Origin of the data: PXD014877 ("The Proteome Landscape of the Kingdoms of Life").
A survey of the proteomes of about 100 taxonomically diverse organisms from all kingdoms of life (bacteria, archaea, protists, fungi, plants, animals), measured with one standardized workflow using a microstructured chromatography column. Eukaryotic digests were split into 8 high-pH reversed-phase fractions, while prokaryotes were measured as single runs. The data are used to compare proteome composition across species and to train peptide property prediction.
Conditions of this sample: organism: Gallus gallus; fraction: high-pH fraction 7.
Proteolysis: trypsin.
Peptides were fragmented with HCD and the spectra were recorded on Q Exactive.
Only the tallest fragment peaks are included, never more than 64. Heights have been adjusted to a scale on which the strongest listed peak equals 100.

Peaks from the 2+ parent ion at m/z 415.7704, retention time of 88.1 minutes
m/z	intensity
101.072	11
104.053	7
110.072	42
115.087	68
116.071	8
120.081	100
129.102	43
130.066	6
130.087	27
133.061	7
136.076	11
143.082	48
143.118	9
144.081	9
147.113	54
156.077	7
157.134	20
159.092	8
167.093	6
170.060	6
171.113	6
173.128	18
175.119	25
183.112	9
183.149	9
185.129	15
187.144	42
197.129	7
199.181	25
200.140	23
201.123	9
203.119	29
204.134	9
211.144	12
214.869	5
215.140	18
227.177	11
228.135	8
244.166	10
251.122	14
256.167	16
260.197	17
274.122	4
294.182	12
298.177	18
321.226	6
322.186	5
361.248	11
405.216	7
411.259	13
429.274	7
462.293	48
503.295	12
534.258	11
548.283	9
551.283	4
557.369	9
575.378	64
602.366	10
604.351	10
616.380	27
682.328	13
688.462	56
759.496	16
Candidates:
  AALLTTIK	99%
Elemental formula: C38H71N9O11
Precursor error: -1.3 ppm
Matched intensity: 40%
Backbone bonds with an ion: 7 of 7
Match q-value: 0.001
Neutral mass: 829.526 Da
Residues the ladder does not order: none
Peak labels:
115.087 a2
129.102 y1-18
130.087 y1-17
143.082 b2
147.113 y1
256.167 b3
260.197 y2
361.248 y3
429.274 LLTT internal
462.293 y4
557.369 y5-18
575.378 y5
688.462 y6
759.496 y7